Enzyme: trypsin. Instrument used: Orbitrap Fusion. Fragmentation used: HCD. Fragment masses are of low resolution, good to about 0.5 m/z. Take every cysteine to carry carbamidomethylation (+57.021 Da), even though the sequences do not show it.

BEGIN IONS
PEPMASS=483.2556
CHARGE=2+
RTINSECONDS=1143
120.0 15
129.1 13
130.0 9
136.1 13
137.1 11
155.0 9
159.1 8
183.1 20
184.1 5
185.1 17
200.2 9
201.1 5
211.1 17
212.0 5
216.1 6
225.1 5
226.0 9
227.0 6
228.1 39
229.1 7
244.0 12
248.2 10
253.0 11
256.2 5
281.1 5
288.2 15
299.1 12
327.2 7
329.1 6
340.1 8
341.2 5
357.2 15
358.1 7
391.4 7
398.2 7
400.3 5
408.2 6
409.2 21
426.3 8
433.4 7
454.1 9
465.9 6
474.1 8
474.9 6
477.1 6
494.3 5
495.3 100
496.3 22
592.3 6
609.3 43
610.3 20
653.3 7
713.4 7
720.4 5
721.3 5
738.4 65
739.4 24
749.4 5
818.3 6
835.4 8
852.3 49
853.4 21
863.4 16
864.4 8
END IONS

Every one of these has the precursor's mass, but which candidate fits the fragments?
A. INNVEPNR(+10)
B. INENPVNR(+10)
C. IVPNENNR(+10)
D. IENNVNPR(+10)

Candidate B, INENPVNR(+10). Tally of matched b and y ions: 6 for A, 11 for B, 5 for C and 7 for D.

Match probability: 99%
Fragment assignments: 185.1 -> y1, 299.1 -> y2, 398.2 -> y3, 495.3 -> y4, 248.2 -> y4++, 609.3 -> y5, 738.4 -> y6, 852.3 -> y7, 228.1 -> b2, 357.2 -> b3, 281.1 -> y2-H2O, 592.3 -> y5-NH3, 720.4 -> y6-H2O, 721.3 -> y6-NH3, 835.4 -> y7-NH3, 211.1 -> b2-NH3, 340.1 -> b3-NH3, 454.1 -> b4-NH3, 200.2 -> a2, 329.1 -> a3, 496.3 -> y4 isotope, 610.3 -> y5 isotope, 739.4 -> y6 isotope, 853.4 -> y7 isotope